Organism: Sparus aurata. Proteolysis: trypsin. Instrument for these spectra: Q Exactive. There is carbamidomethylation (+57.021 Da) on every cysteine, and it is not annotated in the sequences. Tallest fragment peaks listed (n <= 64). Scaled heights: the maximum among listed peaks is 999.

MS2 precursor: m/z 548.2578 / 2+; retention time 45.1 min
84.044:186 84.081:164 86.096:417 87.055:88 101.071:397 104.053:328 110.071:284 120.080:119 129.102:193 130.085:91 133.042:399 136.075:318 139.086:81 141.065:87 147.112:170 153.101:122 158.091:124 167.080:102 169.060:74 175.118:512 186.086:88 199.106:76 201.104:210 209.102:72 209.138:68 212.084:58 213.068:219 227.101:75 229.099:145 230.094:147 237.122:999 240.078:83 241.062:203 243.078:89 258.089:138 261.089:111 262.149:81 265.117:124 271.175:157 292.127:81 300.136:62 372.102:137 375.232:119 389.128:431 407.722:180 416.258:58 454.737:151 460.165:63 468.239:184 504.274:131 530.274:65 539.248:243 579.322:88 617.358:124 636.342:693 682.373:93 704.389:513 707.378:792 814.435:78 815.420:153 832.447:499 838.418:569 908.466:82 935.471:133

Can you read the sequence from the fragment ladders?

Precursor m/z 548.2578, charge 2+, neutral mass 1094.501 Da.

Beginning at water plus a proton (19.018), read the y ions from the C-terminus:
y1 175.118: +156.100 = R
y3 416.258: +241.140 = possibly L/I + Q (order not shown)
y4 579.322: +163.064 = Y
y5 636.342: +57.020 = G
y6 707.378: +71.036 = A
y7 838.418: +131.040 = M
y8 935.471: +97.053 = P
From the last y ion to the whole peptide (MH+): 160.04 = C(+57.02)

Starting from a proton (1.007), the b series reads from the N-terminus:
b2 258.089: +257.082 = possibly C(+57.02) + P, or E + Q (order not shown)
b3 389.128: +131.039 = M
b4 460.165: +71.037 = A

What the steps support is CPMAGY[gap 241.140]R; they leave the rest open.

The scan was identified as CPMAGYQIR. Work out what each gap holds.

The gap of 241.140 is QI, calculated 241.143.
The whole peptide comes to 1094.500 Da, against 1094.501 measured.

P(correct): 0.99
Interpreted peaks: 84.044: imm(Q-NH3), 86.096: imm(L/I), 101.071: imm(Q), 104.053: imm(M), 133.042: a(1), 136.075: imm(Y), 158.091: y(1)-NH3, 175.118: y(1), 201.104: int PM-CO, 229.099: int PM, 230.094: a(2), 240.078: b(2)-H2O, 258.089: b(2), 271.175: y(2)-NH3, 292.127: int YQ, 300.136: int PMA, 389.128: b(3), 416.258: y(3), 460.165: b(4), 468.239: y(8)++, 539.248: precursor-H2O++, 579.322: y(4), 636.342: y(5), 707.378: y(6), 838.418: y(7), 935.471: y(8)
Apparently also in the isolation window: TYQSLEISR, charge 2, m/z 548.79; its peaks: 262.149: y(2), 265.117: b(2), 375.232: y(3), 504.274: y(4), 617.358: y(5), 704.389: y(6), 832.447: y(7)